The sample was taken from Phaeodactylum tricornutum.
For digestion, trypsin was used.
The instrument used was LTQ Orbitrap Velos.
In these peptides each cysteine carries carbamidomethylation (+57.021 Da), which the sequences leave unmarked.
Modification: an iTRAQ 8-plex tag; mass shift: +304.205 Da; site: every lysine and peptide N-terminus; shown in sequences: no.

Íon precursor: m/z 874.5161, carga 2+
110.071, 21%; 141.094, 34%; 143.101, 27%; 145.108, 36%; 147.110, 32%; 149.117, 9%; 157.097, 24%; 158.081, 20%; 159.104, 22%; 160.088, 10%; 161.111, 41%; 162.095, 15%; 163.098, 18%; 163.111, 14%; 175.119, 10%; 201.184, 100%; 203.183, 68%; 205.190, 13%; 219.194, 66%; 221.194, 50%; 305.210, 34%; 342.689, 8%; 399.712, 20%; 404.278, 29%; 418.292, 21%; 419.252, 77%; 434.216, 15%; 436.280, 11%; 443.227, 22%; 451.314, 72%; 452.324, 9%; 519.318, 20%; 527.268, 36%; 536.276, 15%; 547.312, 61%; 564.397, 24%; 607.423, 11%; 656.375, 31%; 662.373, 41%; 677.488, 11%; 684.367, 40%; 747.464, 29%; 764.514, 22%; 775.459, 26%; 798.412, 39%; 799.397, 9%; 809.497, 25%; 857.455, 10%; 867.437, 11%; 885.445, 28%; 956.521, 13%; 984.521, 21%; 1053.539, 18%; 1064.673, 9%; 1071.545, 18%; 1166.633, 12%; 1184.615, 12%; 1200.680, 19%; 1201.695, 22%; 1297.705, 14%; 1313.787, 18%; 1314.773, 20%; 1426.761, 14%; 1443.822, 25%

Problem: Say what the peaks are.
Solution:
b1 419.252
y1 451.314
b2 547.312
b3 684.367
b4 798.412
b7-H2O++ 527.268
cleaved tag 305.210
a3 656.375
b5 885.445
y2 564.397
b5++ 443.227
y4 764.514
imm(H) 110.071
b6 984.521
a2 519.318
b7-H2O 1053.539
b7 1071.545
b5-H2O++ 434.216
b7++ 536.276
b9 1297.705
a6 956.521
b8 1184.615
b8-H2O 1166.633
y3 677.488
b5-H2O 867.437
a5 857.455
y7 1064.673

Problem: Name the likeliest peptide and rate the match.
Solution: NQHNSVSLIK (99%)

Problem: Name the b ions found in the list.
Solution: b1, b2, b3, b4, b5, b6, b7, b8 and b9.

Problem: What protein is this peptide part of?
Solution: Uncharacterized protein (PHATRDRAFT_23687, B7GCP8), residues 25 to 34.

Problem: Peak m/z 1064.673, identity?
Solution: m/z 1064.673 corresponds to y7, i.e. the last 7 residues (NSVSLIK), charge 1+.